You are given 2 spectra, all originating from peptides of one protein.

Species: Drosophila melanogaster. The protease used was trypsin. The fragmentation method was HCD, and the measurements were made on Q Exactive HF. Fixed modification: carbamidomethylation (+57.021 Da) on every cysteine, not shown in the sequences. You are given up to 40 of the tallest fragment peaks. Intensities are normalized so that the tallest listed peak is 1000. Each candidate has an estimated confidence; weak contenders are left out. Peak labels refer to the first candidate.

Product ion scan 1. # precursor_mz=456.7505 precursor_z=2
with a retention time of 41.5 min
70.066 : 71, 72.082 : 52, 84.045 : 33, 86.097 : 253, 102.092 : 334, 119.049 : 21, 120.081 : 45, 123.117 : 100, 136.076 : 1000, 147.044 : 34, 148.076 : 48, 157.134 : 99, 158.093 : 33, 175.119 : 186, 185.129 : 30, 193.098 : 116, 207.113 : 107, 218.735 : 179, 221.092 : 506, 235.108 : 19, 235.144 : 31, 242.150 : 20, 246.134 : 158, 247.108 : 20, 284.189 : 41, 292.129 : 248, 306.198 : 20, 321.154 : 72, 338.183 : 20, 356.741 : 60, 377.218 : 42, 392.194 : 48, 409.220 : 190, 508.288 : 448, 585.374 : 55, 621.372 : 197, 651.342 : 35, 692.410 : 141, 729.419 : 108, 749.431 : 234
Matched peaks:
175.119  y1
338.183  y2
409.220  y3
508.288  y4
621.372  y5
692.410  y6
749.431  y7
221.092  b2
292.129  b3
158.093  y1-NH3
321.154  y2-NH3
392.194  y3-NH3
246.134  y4-NH3++
193.098  a2
157.134  int(AI-CO)
185.129  int(AI)
207.113  int(AY-CO)
235.108  int(AY)
242.150  int(GAI)
72.082  imm. V
86.097  imm. L/I
136.076  imm. Y
Likeliest peptide: YGAIVAYR
Probability correct: 99%

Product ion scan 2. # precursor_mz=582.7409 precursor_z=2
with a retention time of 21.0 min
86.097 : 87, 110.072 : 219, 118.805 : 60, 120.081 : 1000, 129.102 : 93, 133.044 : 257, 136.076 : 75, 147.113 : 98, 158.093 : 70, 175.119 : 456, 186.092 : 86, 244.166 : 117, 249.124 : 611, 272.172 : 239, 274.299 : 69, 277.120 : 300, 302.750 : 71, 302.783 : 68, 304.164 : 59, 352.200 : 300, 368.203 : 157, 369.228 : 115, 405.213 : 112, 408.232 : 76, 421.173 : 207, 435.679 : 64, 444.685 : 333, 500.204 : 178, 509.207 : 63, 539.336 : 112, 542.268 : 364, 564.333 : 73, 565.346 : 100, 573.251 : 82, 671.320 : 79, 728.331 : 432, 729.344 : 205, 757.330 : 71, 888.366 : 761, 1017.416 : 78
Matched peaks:
175.119  y1
304.164  y2
405.213  y3
542.268  y4
671.320  y5
728.331  y6
888.366  y7
444.685  y7++
1017.416  y8
509.207  y8++
277.120  b2
158.093  y1-NH3
435.679  y7-H2O++
500.204  y8-H2O++
249.124  a2
110.072  imm. H
120.081  imm. F
133.044  imm. C(cam)
Likeliest peptide: FECGEHTER
Probability correct: 99%

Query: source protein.
Elongation factor Ts, mitochondrial (mEFTs, Q9VJC7).

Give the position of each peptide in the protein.
YGAIVAYR (215-222), FECGEHTER (296-304).

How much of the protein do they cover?
The coverage comes to 17 of 318 residues, or 5%.